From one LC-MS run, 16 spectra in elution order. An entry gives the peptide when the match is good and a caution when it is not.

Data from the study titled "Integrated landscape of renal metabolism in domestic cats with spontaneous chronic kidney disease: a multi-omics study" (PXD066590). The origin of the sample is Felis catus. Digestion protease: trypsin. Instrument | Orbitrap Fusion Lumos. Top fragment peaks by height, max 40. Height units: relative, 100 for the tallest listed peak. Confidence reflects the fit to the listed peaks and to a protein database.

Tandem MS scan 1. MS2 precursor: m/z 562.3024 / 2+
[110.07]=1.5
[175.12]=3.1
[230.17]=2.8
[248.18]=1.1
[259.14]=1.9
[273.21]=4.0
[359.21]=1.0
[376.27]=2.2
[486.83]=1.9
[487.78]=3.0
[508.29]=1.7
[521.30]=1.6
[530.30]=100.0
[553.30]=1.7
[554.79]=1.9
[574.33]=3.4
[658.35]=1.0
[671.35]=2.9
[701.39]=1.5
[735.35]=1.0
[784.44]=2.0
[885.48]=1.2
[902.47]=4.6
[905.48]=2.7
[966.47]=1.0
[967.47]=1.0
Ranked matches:
* (tmt)-ETM(ox)QITR | high, 90%
Fragment ions:
- y_1 +R, 175.12
- b_1 +(tmt)-E, 359.21
- b_4 +TM(ox)Q, 735.35
- y_2-NH3, 259.14
- y_6-CH4SO, 701.39
- b_4-CH4SO, 671.35
- b_5-CH4SO, 784.44
- precursor-CH4SO²⁺, 530.30
- precursor-H2O²⁺, 553.30
- tag ion, 230.17

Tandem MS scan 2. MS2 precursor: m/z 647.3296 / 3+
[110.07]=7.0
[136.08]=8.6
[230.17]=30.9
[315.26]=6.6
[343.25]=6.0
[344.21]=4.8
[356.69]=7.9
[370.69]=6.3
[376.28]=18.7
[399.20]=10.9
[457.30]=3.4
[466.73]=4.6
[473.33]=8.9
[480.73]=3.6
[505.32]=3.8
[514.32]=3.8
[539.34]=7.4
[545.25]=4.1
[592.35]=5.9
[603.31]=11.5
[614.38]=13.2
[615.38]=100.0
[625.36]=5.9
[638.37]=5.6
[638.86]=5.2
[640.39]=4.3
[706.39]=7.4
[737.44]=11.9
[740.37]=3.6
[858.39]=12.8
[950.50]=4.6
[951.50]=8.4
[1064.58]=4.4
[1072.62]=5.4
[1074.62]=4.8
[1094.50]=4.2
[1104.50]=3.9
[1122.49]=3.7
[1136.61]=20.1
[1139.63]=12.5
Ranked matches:
* (tmt)-MQNHGYENPTYK(tmt) | very high, 99%
Fragment ions:
- y_1 +K(tmt), 376.28
- y_2 +Y, 539.34
- y_3 +T, 640.39
- y_4 +P, 737.44
- b_3 +(tmt)-MQN, 603.31
- b_4 +H, 740.37
- b_4²⁺, 370.69
- b_5²⁺ +G, 399.20
- b_6²⁺ +Y, 480.73
- b_7²⁺ +E, 545.25
- imm(H), 110.07
- imm(Y), 136.08
- tag ion, 230.17

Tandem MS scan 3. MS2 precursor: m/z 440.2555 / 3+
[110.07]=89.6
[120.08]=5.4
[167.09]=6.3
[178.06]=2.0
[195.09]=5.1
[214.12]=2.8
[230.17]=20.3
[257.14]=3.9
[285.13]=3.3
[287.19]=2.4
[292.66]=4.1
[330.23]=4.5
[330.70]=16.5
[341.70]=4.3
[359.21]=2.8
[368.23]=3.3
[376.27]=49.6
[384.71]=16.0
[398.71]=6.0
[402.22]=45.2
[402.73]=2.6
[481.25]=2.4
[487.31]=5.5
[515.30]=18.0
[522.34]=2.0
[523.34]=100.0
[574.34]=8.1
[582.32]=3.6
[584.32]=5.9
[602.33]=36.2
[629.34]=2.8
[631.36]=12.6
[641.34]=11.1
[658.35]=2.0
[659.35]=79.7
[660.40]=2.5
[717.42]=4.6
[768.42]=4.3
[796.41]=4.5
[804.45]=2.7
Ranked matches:
* (tmt)-GDLSGHFK(tmt) | very high, 99%
Fragment ions:
- y_1 +K(tmt), 376.27
- y_2 +F, 523.34
- y_3 +H, 660.40
- y_3²⁺, 330.70
- y_4 +G, 717.42
- y_4²⁺, 359.21
- y_5 +S, 804.45
- y_5²⁺, 402.73
- b_1 +(tmt)-G, 287.19
- b_2 +D, 402.22
- b_3 +L, 515.30
- b_4 +S, 602.33
- b_5 +G, 659.35
- b_6 +H, 796.41
- b_6²⁺, 398.71
- b_4-H2O, 584.32
- b_5-H2O, 641.34
- a_3, 487.31
- a_4, 574.34
- a_5, 631.36
- a_6, 768.42
- int GH-CO, 167.09
- int GH, 195.09
- int HF-CO, 257.14
- int HF, 285.13
- imm(H), 110.07
- imm(F), 120.08
- tag ion, 230.17

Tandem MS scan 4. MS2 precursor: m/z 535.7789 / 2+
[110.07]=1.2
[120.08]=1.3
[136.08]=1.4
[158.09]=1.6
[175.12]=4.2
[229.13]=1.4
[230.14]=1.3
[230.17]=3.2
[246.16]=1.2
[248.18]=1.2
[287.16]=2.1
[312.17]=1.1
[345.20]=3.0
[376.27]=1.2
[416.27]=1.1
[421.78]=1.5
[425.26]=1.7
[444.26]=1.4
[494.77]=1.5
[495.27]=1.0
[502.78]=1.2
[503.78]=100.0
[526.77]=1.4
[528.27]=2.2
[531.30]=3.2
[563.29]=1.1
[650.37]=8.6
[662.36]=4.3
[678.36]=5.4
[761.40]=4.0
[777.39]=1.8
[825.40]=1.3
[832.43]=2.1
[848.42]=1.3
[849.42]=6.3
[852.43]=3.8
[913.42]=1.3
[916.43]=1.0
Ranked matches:
* (tmt)-DVSFM(ox)AR | high, 90%
Fragment ions:
- y_1 +R, 175.12
- y_2 +A, 246.16
- b_1 +(tmt)-D, 345.20
- b_2 +V, 444.26
- b_3 +S, 531.30
- b_4 +F, 678.36
- b_5 +M(ox), 825.40
- y_1-NH3, 158.09
- y_2-NH3, 229.13
- y_5-CH4SO, 563.29
- y_6-CH4SO, 662.36
- b_5-CH4SO, 761.40
- b_6-CH4SO, 832.43
- a_2, 416.27
- a_4, 650.37
- precursor-CH4SO²⁺, 503.78
- precursor-H2O²⁺, 526.77
- imm(F), 120.08
- tag ion, 230.17

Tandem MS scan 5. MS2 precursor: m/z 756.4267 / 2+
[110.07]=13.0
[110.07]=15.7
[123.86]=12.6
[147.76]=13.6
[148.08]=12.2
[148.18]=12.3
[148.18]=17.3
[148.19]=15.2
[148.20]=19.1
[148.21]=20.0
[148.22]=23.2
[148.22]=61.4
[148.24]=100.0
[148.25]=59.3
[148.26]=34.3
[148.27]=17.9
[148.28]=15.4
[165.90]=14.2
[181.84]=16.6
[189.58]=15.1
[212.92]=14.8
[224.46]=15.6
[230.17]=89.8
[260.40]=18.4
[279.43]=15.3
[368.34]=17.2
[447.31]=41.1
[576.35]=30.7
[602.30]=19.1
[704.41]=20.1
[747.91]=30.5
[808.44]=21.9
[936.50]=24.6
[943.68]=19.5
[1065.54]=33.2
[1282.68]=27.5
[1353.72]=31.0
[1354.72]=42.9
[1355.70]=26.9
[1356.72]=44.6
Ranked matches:
* (tmt)-SYQSLQEAK(tmt) | high, 90%
Fragment ions:
- y_2 +AK(tmt), 447.31
- y_3 +E, 576.35
- y_4 +Q, 704.41
- b_5, 808.44
- b_6 +Q, 936.50
- b_7 +E, 1065.54
- precursor-NH3²⁺, 747.91
- tag ion, 230.17

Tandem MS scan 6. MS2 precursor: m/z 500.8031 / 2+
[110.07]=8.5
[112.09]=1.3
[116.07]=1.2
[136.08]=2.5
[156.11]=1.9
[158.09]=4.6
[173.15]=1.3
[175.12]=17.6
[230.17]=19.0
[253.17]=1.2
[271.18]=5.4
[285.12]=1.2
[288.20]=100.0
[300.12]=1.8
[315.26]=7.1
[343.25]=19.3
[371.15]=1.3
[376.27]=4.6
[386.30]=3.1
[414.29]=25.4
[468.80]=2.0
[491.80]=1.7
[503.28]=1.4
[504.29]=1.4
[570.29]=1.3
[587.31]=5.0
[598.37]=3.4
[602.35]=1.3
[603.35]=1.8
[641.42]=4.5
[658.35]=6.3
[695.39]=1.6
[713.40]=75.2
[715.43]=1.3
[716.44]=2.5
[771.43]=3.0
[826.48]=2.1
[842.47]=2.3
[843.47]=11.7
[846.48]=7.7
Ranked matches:
* (tmt)-LAPSDLR | high, 95%
Fragment ions:
- y_1 +R, 175.12
- y_2 +L, 288.20
- y_5 +PSD, 587.31
- y_6 +A, 658.35
- b_1 +(tmt)-L, 343.25
- b_2 +A, 414.29
- b_4 +PS, 598.37
- b_5 +D, 713.40
- b_6 +L, 826.48
- y_1-NH3, 158.09
- y_2-NH3, 271.18
- y_5-NH3, 570.29
- b_5-H2O, 695.39
- a_1, 315.26
- a_2, 386.30
- precursor-H2O²⁺, 491.80
- int PSD, 300.12
- int APSD, 371.15
- imm(R-NH3), 112.09
- tag ion, 230.17

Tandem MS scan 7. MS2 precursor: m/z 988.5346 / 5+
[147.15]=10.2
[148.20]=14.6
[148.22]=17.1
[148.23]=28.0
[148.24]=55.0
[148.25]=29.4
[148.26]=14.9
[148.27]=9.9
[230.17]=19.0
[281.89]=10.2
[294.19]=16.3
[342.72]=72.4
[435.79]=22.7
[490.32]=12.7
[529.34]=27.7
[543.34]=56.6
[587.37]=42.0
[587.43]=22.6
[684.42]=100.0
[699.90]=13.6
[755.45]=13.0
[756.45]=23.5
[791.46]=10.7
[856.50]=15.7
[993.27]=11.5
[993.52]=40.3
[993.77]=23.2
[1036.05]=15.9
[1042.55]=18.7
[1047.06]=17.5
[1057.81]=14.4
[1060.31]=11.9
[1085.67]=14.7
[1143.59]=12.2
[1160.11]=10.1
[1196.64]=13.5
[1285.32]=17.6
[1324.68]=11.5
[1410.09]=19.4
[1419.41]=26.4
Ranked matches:
* (tmt)-K(tmt)PVSSQPSELSSESSGISK(tmt)PEEGRPAGSVTGNDITAPPNK(tmt) | high, 90%
Fragment ions:
- y_2 +NK(tmt), 490.32
- y_3 +P, 587.37
- y_3²⁺, 294.19
- y_4 +P, 684.42
- y_4²⁺, 342.72
- y_5 +A, 755.45
- y_6 +T, 856.50
- y_34³⁺, 1285.32
- b_1 +(tmt)-K(tmt), 587.43
- b_4²⁺ +PVS, 435.79
- b_6 +SQ, 1085.67
- b_6²⁺, 543.34
- b_9²⁺ +PSE, 699.90
- b_10²⁺ +L, 756.45
- tag ion, 230.17

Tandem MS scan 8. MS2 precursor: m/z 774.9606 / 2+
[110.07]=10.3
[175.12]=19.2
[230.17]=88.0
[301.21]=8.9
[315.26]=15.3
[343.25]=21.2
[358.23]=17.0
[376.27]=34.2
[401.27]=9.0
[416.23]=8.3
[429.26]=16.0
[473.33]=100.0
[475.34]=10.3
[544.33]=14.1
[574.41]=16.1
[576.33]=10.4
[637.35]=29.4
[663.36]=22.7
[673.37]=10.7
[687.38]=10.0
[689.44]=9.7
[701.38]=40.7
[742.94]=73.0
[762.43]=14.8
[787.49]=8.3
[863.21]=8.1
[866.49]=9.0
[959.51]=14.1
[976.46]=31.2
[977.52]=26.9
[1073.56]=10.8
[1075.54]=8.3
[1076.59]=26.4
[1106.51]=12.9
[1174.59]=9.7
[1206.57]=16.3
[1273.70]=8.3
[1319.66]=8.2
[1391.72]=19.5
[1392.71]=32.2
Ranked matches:
* (tmt)-QAFSVSQVPK(tmt) | very high, 99%
Fragment ions:
- y_1 +K(tmt), 376.27
- y_2 +P, 473.33
- y_5 +SQV, 787.49
- b_1 +(tmt)-Q, 358.23
- b_2 +A, 429.26
- b_3 +F, 576.33
- b_4 +S, 663.36
- b_5 +V, 762.43
- b_7 +SQ, 977.52
- b_8 +V, 1076.59
- b_7-H2O, 959.51
- a_2, 401.27
- tag ion, 230.17

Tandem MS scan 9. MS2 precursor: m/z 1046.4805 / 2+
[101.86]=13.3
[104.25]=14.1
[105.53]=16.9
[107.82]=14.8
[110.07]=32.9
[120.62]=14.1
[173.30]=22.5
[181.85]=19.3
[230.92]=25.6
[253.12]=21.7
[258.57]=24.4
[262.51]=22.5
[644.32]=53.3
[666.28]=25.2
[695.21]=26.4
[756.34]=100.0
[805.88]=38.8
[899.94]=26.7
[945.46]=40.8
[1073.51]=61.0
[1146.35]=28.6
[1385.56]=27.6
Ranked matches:
* (tmt)-GENNPGFQHADDVQTSF | high, 90%
Fragment ions:
- y_2 +SF, 253.12
- b_4, 644.32
- b_7 +PGF, 945.46
- b_8 +Q, 1073.51
- b_12²⁺, 756.34
- b_13²⁺ +V, 805.88
- imm(H), 110.07

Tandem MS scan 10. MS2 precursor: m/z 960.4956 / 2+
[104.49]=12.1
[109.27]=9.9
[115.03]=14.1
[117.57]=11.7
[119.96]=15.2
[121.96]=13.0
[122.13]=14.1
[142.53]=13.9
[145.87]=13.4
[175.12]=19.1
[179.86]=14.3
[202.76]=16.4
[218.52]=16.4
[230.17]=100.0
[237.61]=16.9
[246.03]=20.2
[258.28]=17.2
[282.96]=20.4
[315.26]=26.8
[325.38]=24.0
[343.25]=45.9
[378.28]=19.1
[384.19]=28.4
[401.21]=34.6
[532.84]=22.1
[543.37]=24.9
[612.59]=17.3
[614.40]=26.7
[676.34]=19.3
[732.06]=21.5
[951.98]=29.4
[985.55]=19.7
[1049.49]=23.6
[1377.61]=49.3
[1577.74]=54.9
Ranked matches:
* (tmt)-ITVAEQNC(cam)VFQPER | very high, 99%
Fragment ions:
- y_1 +R, 175.12
- y_3 +PE, 401.21
- y_5 +FQ, 676.34
- y_8 +NC(cam)V, 1049.49
- y_11 +AEQ, 1377.61
- y_13 +TV, 1577.74
- b_1 +(tmt)-I, 343.25
- b_3 +TV, 543.37
- b_4 +A, 614.40
- b_7 +EQN, 985.55
- y_3-NH3, 384.19
- a_1, 315.26
- precursor-NH3²⁺, 951.98
- tag ion, 230.17

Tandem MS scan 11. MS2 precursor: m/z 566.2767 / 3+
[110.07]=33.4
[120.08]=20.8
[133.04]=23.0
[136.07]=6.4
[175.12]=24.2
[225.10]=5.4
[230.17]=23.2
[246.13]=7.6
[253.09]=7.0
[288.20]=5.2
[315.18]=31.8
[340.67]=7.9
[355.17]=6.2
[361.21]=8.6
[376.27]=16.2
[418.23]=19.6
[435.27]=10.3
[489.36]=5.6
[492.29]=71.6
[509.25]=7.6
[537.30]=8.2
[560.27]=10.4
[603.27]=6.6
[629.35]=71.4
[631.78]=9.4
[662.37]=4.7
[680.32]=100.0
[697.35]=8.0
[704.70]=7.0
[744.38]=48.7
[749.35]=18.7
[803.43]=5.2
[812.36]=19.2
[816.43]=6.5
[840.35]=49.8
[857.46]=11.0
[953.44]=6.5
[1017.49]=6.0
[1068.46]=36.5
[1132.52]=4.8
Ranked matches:
* (tmt)-MGFDC(cam)IDHGFLR | very high, 99%
Fragment ions:
- y_1 +R, 175.12
- y_2 +L, 288.20
- y_3 +F, 435.27
- y_4 +G, 492.29
- y_5 +H, 629.35
- y_5²⁺, 315.18
- y_6 +D, 744.38
- y_7 +I, 857.46
- y_8 +C(cam), 1017.49
- y_8²⁺, 509.25
- y_9 +D, 1132.52
- b_1 +(tmt)-M, 361.21
- b_2 +G, 418.23
- b_4 +FD, 680.32
- b_5 +C(cam), 840.35
- b_6 +I, 953.44
- b_7 +D, 1068.46
- b_8²⁺ +H, 603.27
- b_9²⁺ +G, 631.78
- a_3, 537.30
- a_5, 812.36
- precursor-H2O³⁺, 560.27
- int DH-CO, 225.10
- int DH, 253.09
- imm(H), 110.07
- imm(F), 120.08
- imm(C(cam)), 133.04
- tag ion, 230.17

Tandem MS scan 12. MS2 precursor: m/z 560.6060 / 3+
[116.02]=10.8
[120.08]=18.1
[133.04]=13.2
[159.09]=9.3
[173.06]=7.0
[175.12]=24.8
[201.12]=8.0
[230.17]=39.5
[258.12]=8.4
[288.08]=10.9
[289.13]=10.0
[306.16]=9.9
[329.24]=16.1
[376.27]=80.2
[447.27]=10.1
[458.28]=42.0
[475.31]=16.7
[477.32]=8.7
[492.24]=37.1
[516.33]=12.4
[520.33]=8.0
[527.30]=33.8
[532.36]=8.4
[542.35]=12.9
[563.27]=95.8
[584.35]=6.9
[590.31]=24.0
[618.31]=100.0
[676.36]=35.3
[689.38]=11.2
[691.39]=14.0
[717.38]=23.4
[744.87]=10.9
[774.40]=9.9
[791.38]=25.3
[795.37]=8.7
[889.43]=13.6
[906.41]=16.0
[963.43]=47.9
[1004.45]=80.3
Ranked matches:
* (tmt)-VEC(cam)VGDDIAWMR | very high, 99%
Fragment ions:
- y_1 +R, 175.12
- y_2 +M, 306.16
- y_3 +W, 492.24
- y_4 +A, 563.27
- y_5 +I, 676.36
- y_6 +D, 791.38
- y_7 +D, 906.41
- y_8 +G, 963.43
- b_1 +(tmt)-V, 329.24
- b_2 +E, 458.28
- b_3 +C(cam), 618.31
- b_4 +V, 717.38
- b_5 +G, 774.40
- b_6 +D, 889.43
- b_7 +D, 1004.45
- y_2-NH3, 289.13
- a_3, 590.31
- a_4, 689.38
- int GD, 173.06
- int AW, 258.12
- int GDD, 288.08
- imm(C(cam)), 133.04
- imm(W), 159.09
- tag ion, 230.17

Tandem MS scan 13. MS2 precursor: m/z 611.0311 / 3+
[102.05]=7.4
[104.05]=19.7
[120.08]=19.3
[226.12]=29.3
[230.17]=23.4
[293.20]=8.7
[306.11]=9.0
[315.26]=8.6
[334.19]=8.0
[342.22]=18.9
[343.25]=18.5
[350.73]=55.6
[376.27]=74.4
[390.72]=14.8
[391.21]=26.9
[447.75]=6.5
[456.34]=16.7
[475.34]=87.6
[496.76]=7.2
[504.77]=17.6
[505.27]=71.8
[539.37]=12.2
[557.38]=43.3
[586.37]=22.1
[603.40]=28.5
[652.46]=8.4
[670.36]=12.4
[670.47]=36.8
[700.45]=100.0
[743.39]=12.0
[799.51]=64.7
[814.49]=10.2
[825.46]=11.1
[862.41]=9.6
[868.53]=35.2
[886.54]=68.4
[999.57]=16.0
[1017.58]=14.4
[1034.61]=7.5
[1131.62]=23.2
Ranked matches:
* (tmt)-ILTLESMNPQVK(tmt) | very high, 99%
Fragment ions:
- y_1 +K(tmt), 376.27
- y_2 +V, 475.34
- y_3 +Q, 603.40
- y_4 +P, 700.45
- y_4²⁺, 350.73
- y_5 +N, 814.49
- b_1 +(tmt)-I, 343.25
- b_2 +L, 456.34
- b_3 +T, 557.38
- b_4 +L, 670.47
- b_5 +E, 799.51
- b_6 +S, 886.54
- b_7 +M, 1017.58
- b_8 +N, 1131.62
- y_3-NH3, 586.37
- y_4-NH3²⁺, 342.22
- b_3-H2O, 539.37
- b_4-H2O, 652.46
- b_6-H2O, 868.53
- b_7-H2O, 999.57
- a_1, 315.26
- int PQ, 226.12
- imm(E), 102.05
- imm(M), 104.05
- tag ion, 230.17

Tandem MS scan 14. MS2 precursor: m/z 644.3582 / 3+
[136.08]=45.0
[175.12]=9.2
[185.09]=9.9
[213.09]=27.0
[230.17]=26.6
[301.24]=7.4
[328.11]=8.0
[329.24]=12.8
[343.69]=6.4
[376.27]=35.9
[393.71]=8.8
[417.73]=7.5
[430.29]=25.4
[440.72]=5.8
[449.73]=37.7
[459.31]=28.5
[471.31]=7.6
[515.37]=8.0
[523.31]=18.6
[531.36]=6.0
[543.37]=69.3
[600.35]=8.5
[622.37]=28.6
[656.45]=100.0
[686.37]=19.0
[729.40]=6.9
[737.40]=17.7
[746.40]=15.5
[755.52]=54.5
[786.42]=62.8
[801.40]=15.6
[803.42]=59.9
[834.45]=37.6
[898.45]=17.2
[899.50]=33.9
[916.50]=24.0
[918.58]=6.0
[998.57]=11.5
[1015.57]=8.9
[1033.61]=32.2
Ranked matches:
* (tmt)-VTLIVYDPDYM(ox)K(tmt) | very high, 99%
Fragment ions:
- y_1 +K(tmt), 376.27
- y_2 +M(ox), 523.31
- y_3 +Y, 686.37
- y_3²⁺, 343.69
- y_4 +D, 801.40
- y_5 +P, 898.45
- y_5²⁺, 449.73
- b_1 +(tmt)-V, 329.24
- b_2 +T, 430.29
- b_3 +L, 543.37
- b_4 +I, 656.45
- b_5 +V, 755.52
- b_6 +Y, 918.58
- b_7 +D, 1033.61
- y_2-CH4SO, 459.31
- y_3-CH4SO, 622.37
- y_4-CH4SO, 737.40
- y_5-CH4SO, 834.45
- y_5-CH4SO²⁺, 417.73
- y_5-H2O²⁺, 440.72
- a_1, 301.24
- a_3, 515.37
- int DP-CO, 185.09
- int DP, 213.09
- int DPD, 328.11
- imm(Y), 136.08
- tag ion, 230.17

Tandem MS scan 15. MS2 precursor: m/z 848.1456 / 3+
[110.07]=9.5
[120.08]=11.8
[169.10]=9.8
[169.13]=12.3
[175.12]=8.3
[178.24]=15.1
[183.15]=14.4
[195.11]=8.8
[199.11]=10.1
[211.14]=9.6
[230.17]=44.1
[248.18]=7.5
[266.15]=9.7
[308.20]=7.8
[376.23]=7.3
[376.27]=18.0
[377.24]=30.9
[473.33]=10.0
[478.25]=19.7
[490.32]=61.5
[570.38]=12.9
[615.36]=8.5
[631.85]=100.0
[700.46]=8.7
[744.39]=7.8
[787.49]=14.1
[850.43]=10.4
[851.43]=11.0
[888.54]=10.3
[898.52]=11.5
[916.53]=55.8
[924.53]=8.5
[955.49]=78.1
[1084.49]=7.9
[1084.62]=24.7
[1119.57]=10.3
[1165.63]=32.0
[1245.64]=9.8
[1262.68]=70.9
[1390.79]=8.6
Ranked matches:
* (tmt)-FIPLSEPAPVPPIPNEQQLAR | very high, 99%
Fragment ions:
- y_1 +R, 175.12
- y_5, 615.36
- y_6 +E, 744.39
- y_8 +PN, 955.49
- y_8²⁺, 478.25
- y_10 +PI, 1165.63
- y_11 +P, 1262.68
- y_11²⁺, 631.85
- b_1 +(tmt)-F, 377.24
- b_2 +I, 490.32
- b_4 +PL, 700.46
- b_5 +S, 787.49
- b_6 +E, 916.53
- b_8 +PA, 1084.62
- b_6-H2O, 898.52
- a_6, 888.54
- int PA, 169.10
- int IP-CO, 183.15
- int PP, 195.11
- int IP, 211.14
- int PAP, 266.15
- int PPI, 308.20
- imm(F), 120.08
- tag ion, 230.17

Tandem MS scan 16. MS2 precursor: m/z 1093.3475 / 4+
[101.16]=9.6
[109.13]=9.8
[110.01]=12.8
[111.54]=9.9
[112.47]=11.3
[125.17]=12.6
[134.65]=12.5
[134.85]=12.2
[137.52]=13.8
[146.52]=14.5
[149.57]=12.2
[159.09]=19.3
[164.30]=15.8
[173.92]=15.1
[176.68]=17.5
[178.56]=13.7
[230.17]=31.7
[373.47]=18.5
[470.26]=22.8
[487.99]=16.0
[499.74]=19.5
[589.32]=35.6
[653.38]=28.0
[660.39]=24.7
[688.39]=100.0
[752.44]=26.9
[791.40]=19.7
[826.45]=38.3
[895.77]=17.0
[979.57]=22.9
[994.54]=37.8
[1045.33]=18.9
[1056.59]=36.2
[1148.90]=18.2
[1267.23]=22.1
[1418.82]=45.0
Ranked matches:
* (tmt)-DMLVPTAVWSGGQDLLADVNDVSILLPQITNLVYNK(tmt) | low, 60%
Fragment ions:
- y_3 +YNK(tmt), 653.38
- y_4 +V, 752.44
- y_6 +NL, 979.57
- y_10, 1418.82
- b_3 +(tmt)-DML, 589.32
- b_4 +V, 688.39
- b_8, 1056.59
- a_4, 660.39
- int QDLL, 470.26
- imm(W), 159.09
- tag ion, 230.17